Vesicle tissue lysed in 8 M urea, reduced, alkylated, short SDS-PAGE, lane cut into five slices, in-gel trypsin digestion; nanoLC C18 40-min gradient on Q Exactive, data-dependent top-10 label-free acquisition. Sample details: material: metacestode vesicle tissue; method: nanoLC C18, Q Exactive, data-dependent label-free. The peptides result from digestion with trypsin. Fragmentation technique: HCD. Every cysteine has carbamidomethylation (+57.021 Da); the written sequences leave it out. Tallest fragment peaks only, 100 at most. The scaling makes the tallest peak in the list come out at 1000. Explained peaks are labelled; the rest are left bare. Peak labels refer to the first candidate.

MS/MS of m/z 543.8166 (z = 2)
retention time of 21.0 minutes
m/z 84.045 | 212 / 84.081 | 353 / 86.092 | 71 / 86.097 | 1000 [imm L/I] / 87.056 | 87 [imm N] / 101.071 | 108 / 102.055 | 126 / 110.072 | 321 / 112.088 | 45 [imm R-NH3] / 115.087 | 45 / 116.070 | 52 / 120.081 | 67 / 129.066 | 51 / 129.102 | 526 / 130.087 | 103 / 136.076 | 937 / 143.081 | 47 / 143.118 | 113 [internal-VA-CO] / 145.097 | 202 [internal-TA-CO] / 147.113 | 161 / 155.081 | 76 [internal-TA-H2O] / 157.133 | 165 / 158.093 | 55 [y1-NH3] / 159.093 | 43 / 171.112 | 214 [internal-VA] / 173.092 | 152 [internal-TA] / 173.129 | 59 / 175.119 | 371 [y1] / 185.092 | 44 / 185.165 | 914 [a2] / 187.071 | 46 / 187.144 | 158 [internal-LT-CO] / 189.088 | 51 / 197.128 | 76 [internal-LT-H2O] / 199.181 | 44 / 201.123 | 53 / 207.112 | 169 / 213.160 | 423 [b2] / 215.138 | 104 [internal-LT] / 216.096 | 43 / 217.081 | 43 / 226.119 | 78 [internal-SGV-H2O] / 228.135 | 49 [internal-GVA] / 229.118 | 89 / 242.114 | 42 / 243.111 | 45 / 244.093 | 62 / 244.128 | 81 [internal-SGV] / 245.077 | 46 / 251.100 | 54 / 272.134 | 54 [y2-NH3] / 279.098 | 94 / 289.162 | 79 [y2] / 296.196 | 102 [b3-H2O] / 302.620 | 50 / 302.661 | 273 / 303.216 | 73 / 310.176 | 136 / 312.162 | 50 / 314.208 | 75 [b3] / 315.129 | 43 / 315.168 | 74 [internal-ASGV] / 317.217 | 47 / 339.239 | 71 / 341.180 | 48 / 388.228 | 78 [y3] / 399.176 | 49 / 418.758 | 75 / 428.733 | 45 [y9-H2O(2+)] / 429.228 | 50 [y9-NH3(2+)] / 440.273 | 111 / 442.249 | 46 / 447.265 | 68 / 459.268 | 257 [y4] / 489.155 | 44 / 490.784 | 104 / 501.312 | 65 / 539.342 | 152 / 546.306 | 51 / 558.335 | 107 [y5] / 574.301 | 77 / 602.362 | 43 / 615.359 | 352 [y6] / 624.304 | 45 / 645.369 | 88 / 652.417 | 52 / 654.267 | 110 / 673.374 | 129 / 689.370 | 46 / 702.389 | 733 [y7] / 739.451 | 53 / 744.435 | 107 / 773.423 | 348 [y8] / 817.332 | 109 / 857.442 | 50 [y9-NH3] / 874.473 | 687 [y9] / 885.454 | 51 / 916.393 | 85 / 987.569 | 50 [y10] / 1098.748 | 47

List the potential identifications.
1. VLTASGVAVNR: 99%